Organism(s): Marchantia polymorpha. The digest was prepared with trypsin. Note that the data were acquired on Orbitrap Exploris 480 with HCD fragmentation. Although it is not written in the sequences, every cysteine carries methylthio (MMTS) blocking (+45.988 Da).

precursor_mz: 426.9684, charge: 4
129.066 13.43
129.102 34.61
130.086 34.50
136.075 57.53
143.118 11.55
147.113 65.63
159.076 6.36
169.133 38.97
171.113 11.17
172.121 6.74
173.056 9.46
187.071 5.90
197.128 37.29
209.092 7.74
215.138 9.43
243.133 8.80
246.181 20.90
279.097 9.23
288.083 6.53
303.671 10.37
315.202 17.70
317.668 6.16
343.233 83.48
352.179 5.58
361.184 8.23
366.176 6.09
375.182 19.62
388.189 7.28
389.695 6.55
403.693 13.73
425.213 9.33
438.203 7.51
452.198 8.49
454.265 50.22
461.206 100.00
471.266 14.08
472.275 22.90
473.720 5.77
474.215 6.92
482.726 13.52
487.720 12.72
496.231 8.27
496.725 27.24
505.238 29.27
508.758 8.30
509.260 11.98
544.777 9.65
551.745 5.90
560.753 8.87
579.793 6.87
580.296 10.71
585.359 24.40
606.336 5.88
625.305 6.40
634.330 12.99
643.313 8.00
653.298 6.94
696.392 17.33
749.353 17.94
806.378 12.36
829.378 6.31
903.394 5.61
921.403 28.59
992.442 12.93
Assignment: RKGEYDGDAQIEPVK - 99%
Modified residues: none
Molecular formula: C73H117N21O26
Calculated mass: 1703.8479 Da
Mass error: -2.0 ppm
Explained intensity: 77%
Bond coverage: 11 of 14
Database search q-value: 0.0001
Taxon: Marchantia polymorpha
Measured neutral mass: 1703.844 Da
Annotation:
147.11	y1
246.18	y2
343.23	y3
172.12	y3²⁺
472.28	y4
585.36	y5
471.27	b4
634.33	b5
317.67	b5²⁺
749.35	b6
375.18	b6²⁺
806.38	b7
403.69	b7²⁺
921.40	b8
461.21	b8²⁺
992.44	b9
496.73	b9²⁺
560.75	b10²⁺
129.10	y1-H2O
130.09	y1-NH3
454.27	y4-H2O
696.39	y6-NH3
366.18	b6-H2O²⁺
903.39	b8-H2O
452.20	b8-H2O²⁺
487.72	b9-H2O²⁺
551.75	b10-H2O²⁺
606.34	a5
159.08	internal GE-CO
169.13	internal PV-CO
173.06	internal DG
187.07	internal GE
197.13	internal PV
215.14	internal IE-CO
243.13	internal IE
279.10	internal YD
288.08	internal DGD
136.08	imm Y